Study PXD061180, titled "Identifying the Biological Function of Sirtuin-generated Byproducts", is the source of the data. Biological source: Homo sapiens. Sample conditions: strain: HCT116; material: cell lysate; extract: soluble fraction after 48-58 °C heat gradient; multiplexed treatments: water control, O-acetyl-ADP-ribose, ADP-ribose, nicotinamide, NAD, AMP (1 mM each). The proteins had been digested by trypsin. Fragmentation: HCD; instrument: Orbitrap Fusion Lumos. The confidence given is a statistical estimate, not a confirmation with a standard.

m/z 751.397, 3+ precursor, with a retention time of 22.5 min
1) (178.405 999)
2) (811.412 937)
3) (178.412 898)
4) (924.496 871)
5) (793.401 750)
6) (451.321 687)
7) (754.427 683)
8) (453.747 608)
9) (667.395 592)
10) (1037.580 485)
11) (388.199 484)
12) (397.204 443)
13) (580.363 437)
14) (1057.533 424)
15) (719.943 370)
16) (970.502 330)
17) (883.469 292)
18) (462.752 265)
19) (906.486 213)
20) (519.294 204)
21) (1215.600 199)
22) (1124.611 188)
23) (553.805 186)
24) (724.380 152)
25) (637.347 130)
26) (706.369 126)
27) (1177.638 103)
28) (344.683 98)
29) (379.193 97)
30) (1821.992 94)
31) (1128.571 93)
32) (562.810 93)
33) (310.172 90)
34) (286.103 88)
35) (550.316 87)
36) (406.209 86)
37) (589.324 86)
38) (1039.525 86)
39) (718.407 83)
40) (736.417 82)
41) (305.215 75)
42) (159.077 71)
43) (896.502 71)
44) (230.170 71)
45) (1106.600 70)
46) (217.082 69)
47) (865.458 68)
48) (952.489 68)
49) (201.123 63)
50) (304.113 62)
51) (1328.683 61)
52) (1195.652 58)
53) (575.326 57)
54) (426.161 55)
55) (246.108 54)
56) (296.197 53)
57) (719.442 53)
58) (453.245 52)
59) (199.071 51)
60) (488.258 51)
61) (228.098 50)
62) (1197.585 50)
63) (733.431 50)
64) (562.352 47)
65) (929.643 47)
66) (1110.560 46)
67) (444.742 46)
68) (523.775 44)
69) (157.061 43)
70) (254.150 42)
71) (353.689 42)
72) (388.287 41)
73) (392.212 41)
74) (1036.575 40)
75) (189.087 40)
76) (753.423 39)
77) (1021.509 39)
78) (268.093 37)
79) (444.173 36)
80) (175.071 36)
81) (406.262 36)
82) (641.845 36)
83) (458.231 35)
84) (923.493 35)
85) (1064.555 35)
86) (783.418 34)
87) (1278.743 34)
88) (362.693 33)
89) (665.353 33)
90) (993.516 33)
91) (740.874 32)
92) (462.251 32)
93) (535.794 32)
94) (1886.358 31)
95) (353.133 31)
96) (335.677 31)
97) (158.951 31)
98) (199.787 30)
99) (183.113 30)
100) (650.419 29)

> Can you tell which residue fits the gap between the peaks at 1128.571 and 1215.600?
Spacing 87.029 -> serine (S), residue mass 87.032.

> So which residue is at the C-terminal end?
The residue is lysine (K).

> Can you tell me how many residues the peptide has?
A total of 17 residues.

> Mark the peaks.
SS-18 internal = 157.061, SA internal = 159.077, SS internal = 175.071, SI-18 internal = 183.113, SE-28 internal = 189.087, SE-18 internal = 199.071, SI internal = 201.123, SE internal = 217.082, SAS-18 internal = 228.098, SAS internal = 246.108, SSE-18 internal = 286.103, SSE internal = 304.113, cleaved tag = 305.215, b1 = 406.262, y1 = 451.321, b3 = 550.316, y2-18 = 562.352, y2 = 580.363, b4 = 637.347, y3 = 667.395, b5-18 = 706.369, b5 = 724.380, y4-18 = 736.417, y4 = 754.427, a6 = 783.418, b6-18 = 793.401, b6 = 811.412, y5-18 = 865.458, y5 = 883.469, a7 = 896.502, b7-18 = 906.486, b7 = 924.496, y6-18 = 952.489, y6 = 970.502, b8 = 1037.580, y7-18 = 1039.525, y7 = 1057.533, b9-18 = 1106.600, y8-18 = 1110.560, b9 = 1124.611, y8 = 1128.571, b10-18 = 1177.638, b10 = 1195.652, y9-18 = 1197.585, y9 = 1215.600, y10 = 1328.683

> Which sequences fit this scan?
1. [TMTpro]-TGSSSSILSASSESSEK[TMTpro] | 99%

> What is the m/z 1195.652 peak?
The identity of the m/z 1195.652 peak is b10: the first 10 residues (TGSSSSILSA), charge 1+.

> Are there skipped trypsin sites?
There are none.

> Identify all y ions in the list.
y1, y2, y3, y4, y5, y6, y7, y8, y9 and y10.

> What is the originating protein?
Adenomatous polyposis coli protein (APC, P25054), residues 2567 to 2583.